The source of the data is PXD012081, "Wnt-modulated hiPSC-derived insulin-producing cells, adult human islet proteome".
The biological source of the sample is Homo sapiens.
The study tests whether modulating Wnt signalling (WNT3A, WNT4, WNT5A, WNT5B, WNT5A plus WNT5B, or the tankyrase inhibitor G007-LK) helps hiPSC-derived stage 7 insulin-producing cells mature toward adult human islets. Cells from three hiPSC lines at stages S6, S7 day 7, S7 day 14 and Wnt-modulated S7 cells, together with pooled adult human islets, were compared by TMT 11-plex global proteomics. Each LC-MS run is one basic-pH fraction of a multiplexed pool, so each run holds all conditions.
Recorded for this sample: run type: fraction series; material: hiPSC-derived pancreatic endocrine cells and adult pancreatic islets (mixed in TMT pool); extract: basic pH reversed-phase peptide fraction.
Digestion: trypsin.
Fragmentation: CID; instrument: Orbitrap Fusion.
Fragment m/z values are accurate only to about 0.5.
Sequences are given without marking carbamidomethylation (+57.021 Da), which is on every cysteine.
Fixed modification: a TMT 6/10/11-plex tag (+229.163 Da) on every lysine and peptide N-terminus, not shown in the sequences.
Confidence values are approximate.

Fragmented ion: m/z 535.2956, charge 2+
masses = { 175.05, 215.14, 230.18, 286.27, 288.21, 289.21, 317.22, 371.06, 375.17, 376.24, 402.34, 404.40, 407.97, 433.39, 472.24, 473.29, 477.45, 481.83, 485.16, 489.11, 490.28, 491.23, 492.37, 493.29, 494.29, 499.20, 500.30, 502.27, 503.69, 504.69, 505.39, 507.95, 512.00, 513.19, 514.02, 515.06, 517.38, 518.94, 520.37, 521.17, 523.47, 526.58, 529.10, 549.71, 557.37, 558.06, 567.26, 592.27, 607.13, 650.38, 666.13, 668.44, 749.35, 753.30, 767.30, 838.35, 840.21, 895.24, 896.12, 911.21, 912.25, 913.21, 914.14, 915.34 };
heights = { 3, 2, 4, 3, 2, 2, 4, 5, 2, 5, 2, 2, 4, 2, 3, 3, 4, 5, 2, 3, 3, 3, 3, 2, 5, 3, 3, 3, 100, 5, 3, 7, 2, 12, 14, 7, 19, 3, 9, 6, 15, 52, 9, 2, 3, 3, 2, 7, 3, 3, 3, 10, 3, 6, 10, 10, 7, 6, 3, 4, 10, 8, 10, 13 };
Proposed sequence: SSYAGSLR (prob. 80%) / SSFSGISR (prob. 10%)
The fragments do not clearly separate these candidates.
Precursor neutral mass: 1068.577 Da
Peaks accounted for for the first candidate: {"526.58": "prec-H2O++", "753.30": "y7", "376.24": "a2", "317.22": "b1", "175.05": "y1", "485.16": "y5-H2O", "288.21": "y2", "567.26": "b3", "375.17": "y3"}